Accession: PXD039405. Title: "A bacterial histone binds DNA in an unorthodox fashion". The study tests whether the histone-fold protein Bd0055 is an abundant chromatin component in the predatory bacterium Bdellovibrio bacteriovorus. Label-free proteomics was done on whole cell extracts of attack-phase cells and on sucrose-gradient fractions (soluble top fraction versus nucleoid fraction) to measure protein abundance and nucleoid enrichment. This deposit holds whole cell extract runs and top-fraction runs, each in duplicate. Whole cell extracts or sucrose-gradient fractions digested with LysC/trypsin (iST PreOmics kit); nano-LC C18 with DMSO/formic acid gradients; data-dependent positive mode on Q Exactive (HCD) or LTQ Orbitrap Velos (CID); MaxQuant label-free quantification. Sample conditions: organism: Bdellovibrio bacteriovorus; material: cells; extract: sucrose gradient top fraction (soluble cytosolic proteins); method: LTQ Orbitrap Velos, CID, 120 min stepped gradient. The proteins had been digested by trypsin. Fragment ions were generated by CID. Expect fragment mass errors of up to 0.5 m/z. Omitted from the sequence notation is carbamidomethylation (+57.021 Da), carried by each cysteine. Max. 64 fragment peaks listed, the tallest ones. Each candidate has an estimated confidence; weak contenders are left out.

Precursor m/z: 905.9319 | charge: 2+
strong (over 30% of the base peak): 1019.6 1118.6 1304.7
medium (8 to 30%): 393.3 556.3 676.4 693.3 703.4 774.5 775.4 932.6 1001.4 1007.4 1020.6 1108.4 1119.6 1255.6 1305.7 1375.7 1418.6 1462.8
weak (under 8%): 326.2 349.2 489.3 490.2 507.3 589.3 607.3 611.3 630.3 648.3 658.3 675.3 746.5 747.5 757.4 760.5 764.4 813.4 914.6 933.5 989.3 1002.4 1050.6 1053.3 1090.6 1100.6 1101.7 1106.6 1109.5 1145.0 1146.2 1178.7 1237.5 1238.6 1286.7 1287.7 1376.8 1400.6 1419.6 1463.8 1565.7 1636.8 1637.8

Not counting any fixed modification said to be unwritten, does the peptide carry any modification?
No, none.

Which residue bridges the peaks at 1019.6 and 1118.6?
Gap of 99.0 observed, consistent with residue mass 99.1 for valine (V).

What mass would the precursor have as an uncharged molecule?
1809.849 Da, calculated as (m/z − 1.00728) × 2.

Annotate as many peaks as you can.
y3 +FAR	393.3
y4 +Y	556.3
y5 +F	703.4
y7 +QT	932.6
y8 +S	1019.6
y9 +V	1118.6
y10 +W	1304.7
y11 +A	1375.7
y12 +S	1462.8
y13^2 +Y	813.4
b3 +NAY	349.2
b5 +SA	507.3
b6 +W	693.3
b9 +VSQ	1007.4
b10 +T	1108.4
b11 +F	1255.6
b12 +Y	1418.6
b13 +F	1565.7
b14 +A	1636.8
y7-H2O	914.6
y8-H2O	1001.4
y9-H2O	1100.6
y10-H2O	1286.7
b5-H2O	489.3
b5-NH3	490.2
b6-H2O	675.3
b6-NH3	676.4
b7-H2O	774.5
b7-NH3	775.4
b10-H2O	1090.6
b11-H2O	1237.5
b12-H2O	1400.6
a7	764.4
y7 13C	933.5
y8 13C	1020.6
b10 13C	1109.5
y9 13C	1119.6
y10 13C	1305.7
y11 13C	1376.8
b12 13C	1419.6
y12 13C	1463.8
b14 13C	1637.8

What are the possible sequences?
* NAYSAWVSQTFYFAR [very strong]

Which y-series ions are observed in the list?
y3, y4, y5, y7, y8, y9, y10, y11, y12 and y13.

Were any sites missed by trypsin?
None were missed.

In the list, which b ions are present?
b3, b5, b6, b9, b10, b11, b12, b13 and b14.

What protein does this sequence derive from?
Iron-containing redox enzyme family protein (B9G79_06940, A0A1Z3N7A0, Bdellovibrio bacteriovorus), residues 31 to 45.